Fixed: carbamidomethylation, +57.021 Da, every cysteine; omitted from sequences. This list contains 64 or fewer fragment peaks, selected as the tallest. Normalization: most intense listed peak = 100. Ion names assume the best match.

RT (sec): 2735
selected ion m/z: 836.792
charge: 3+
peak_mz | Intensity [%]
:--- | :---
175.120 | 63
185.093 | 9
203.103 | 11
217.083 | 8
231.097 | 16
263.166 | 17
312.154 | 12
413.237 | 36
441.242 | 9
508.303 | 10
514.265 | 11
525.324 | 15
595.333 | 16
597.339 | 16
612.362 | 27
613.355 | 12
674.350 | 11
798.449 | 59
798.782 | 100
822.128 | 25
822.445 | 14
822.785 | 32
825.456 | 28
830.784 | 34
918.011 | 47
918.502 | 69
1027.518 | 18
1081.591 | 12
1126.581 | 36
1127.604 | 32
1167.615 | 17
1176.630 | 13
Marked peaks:
ion	m/z
y1	175.120
internal SP	185.093
internal TT	203.103
b2	217.083
y4^2	263.166
b3-18	312.154
y7^2	413.237
y4-17	508.303
b10^2	514.265
y4	525.324
y5-17	595.333
y5	612.362
b6	674.350
y22^3	798.449
y22^3 13C	798.782
y7	825.456
precursor-18^3	830.784
y17^2	918.011
b10	1027.518
y20-17^2	1081.591
b11	1126.581
b22^2	1167.615
Rank 1: DTLTSRPAQGVITTLENVSPPRR (prob. 90%)
Backbone bonds with an ion: 9 of 22
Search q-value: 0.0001
Source protein: Fibronectin (Fn1, P11276)
Protein positions: 1887-1909
Organism: Mus musculus

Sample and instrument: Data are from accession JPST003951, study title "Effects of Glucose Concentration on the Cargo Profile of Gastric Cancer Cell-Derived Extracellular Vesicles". Derived from Mus musculus. The proteins were cleaved with trypsin. The instrument used was Q Exactive.